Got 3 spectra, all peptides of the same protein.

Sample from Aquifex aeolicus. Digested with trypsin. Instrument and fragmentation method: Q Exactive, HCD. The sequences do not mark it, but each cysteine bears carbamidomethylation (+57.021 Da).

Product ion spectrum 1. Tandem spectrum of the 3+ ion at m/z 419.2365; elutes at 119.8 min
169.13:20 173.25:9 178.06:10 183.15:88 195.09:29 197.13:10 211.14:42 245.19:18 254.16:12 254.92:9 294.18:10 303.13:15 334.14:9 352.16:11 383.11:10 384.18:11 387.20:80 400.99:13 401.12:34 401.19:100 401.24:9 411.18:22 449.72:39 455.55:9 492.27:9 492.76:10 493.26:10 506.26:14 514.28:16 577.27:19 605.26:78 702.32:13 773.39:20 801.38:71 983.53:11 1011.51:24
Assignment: GHSWHPVPLLI, confident
Labelled peaks:
169.13 20 PV-CO internal
173.25 9 n/a
178.06 10 n/a
183.15 88 PL-CO internal
195.09 29 b2
197.13 10 PV internal
211.14 42 PL internal
245.19 18 y2
254.16 12 n/a
254.92 9 n/a
294.18 10 PVP internal
303.13 15 b5 2+
334.14 9 n/a
352.16 11 n/a
383.11 10 n/a
384.18 11 n/a
387.20 80 n/a
400.99 13 n/a
401.12 34 n/a
401.19 100 b7 2+
401.24 9 n/a
411.18 22 HSW internal
449.72 39 b8 2+
455.55 9 n/a
492.27 9 n/a
492.76 10 n/a
493.26 10 n/a
506.26 14 b9 2+
514.28 16 n/a
577.27 19 a5
605.26 78 b5
702.32 13 b6
773.39 20 a7
801.38 71 b7
983.53 11 n/a
1011.51 24 b9

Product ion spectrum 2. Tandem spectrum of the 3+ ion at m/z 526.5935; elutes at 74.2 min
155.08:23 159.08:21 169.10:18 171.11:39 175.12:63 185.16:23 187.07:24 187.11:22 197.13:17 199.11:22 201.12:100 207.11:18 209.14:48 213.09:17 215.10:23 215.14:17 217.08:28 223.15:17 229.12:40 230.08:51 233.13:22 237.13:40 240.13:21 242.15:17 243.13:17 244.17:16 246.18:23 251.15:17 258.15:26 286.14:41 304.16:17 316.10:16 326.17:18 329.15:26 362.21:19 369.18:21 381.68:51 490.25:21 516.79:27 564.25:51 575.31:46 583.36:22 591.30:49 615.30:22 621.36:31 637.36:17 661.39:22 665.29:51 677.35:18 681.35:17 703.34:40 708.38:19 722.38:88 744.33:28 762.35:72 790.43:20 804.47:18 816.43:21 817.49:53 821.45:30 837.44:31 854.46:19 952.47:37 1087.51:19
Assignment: FSQKPDIPTMEER, confident
Labelled peaks:
155.08 23 n/a
159.08 21 n/a
169.10 18 n/a
171.11 39 n/a
175.12 63 y1
185.16 23 n/a
187.07 24 n/a
187.11 22 n/a
197.13 17 n/a
199.11 22 n/a
201.12 100 n/a
207.11 18 a2
209.14 48 n/a
213.09 17 n/a
215.10 23 n/a
215.14 17 n/a
217.08 28 n/a
223.15 17 n/a
229.12 40 n/a
230.08 51 n/a
233.13 22 n/a
237.13 40 n/a
240.13 21 n/a
242.15 17 n/a
243.13 17 n/a
244.17 16 n/a
246.18 23 n/a
251.15 17 n/a
258.15 26 n/a
286.14 41 n/a
304.16 17 y2
316.10 16 n/a
326.17 18 PDI internal
329.15 26 n/a
362.21 19 n/a
369.18 21 n/a
381.68 51 y6 2+
490.25 21 n/a
516.79 27 n/a
564.25 51 y4
575.31 46 n/a
583.36 22 n/a
591.30 49 n/a
615.30 22 n/a
621.36 31 n/a
637.36 17 n/a
661.39 22 n/a
665.29 51 y5
677.35 18 n/a
681.35 17 n/a
703.34 40 b6
708.38 19 n/a
722.38 88 n/a
744.33 28 y6-H2O
762.35 72 y6
790.43 20 n/a
804.47 18 n/a
816.43 21 b7
817.49 53 n/a
821.45 30 n/a
837.44 31 n/a
854.46 19 n/a
952.47 37 n/a
1087.51 19 y9

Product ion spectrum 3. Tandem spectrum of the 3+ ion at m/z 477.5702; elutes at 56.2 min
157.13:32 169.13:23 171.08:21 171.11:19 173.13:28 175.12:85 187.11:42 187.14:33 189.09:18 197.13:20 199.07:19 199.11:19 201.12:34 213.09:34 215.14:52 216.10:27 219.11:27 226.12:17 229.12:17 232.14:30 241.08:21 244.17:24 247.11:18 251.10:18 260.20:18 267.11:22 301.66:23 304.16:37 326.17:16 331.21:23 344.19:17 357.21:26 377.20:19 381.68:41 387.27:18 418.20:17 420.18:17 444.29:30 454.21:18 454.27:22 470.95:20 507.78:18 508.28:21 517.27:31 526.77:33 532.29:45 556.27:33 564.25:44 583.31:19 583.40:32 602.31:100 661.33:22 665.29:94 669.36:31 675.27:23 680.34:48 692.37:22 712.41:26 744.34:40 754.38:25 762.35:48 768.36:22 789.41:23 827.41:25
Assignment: SQKPDIPTMEER, confident
Labelled peaks:
157.13 32 n/a
169.13 23 n/a
171.08 21 n/a
171.11 19 n/a
173.13 28 n/a
175.12 85 y1
187.11 42 n/a
187.14 33 n/a
189.09 18 n/a
197.13 20 n/a
199.07 19 b2-NH3
199.11 19 n/a
201.12 34 n/a
213.09 34 n/a
215.14 52 n/a
216.10 27 b2
219.11 27 n/a
226.12 17 n/a
229.12 17 n/a
232.14 30 n/a
241.08 21 n/a
244.17 24 n/a
247.11 18 n/a
251.10 18 n/a
260.20 18 n/a
267.11 22 n/a
301.66 23 n/a
304.16 37 y2
326.17 16 b6-H2O 2+
331.21 23 n/a
344.19 17 b3
357.21 26 n/a
377.20 19 n/a
381.68 41 y6 2+
387.27 18 n/a
418.20 17 n/a
420.18 17 n/a
444.29 30 n/a
454.21 18 n/a
454.27 22 KPDI internal
470.95 20 n/a
507.78 18 n/a
508.28 21 n/a
517.27 31 n/a
526.77 33 n/a
532.29 45 n/a
556.27 33 b5
564.25 44 y4
583.31 19 n/a
583.40 32 n/a
602.31 100 n/a
661.33 22 n/a
665.29 94 y5
669.36 31 b6
675.27 23 n/a
680.34 48 n/a
692.37 22 n/a
712.41 26 n/a
744.34 40 y6-H2O
754.38 25 n/a
762.35 48 y6
768.36 22 n/a
789.41 23 n/a
827.41 25 n/a

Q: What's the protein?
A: Probable 2,3-bisphosphoglycerate-independent phosphoglycerate mutase (apgM, O66820).

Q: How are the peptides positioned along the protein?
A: FSQKPDIPTMEER (233-245), SQKPDIPTMEER (234-245), GHSWHPVPLLI (350-360).

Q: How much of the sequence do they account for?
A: 24 of 407 residues, which is 6%.